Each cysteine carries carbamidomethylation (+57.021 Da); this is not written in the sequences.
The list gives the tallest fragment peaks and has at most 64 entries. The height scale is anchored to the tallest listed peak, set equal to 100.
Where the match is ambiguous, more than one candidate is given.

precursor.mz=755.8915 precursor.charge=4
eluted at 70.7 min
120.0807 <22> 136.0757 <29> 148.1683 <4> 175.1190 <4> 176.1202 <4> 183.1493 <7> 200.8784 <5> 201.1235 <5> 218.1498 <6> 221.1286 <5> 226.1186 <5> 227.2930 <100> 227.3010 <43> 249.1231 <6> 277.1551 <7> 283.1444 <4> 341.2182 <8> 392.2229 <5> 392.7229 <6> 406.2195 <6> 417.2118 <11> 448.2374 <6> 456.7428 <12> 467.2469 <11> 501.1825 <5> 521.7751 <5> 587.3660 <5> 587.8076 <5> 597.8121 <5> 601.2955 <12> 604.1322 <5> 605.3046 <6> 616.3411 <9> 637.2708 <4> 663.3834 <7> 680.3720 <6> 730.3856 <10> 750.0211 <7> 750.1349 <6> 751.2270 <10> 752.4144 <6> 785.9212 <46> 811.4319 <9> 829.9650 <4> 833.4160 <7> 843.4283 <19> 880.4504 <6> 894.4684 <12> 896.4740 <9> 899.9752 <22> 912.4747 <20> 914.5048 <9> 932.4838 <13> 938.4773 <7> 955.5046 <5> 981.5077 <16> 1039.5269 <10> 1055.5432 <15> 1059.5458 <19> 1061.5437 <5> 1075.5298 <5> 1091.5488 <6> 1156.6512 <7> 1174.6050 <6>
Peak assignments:
y5: 616.34
y6 +N: 730.39
y8 +AL: 914.50
y13++: 785.92
y14++ +D: 843.43
y15++ +L: 899.98
y16++ +Y: 981.51
b5: 601.30
b7 +PL: 811.43
b7++: 406.22
b8 +T: 912.47
b8++: 456.74
b9 +F: 1059.55
b8-H2O: 894.47
immonium F: 120.08
immonium Y: 136.08
Proposed sequence: SDRIEPLTFYLDPQW(+3.99)QLALNPSERK
Assignment confidence: less likely, 35%

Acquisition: The origin of the sample is Homo sapiens. Carotid endarterectomy specimens from symptomatic and asymptomatic patients were dissected into the maximally diseased plaque zone and adjacent marginal zones. Extracellular vesicles were isolated from each region and profiled by label-free proteomics alongside a subset of intact tissues. The aim is to see how the plaque vesicle proteome differs by symptom status and tissue region. Peptides were generated by digestion with trypsin. Spectra were recorded on Orbitrap Exploris 480 using HCD fragmentation.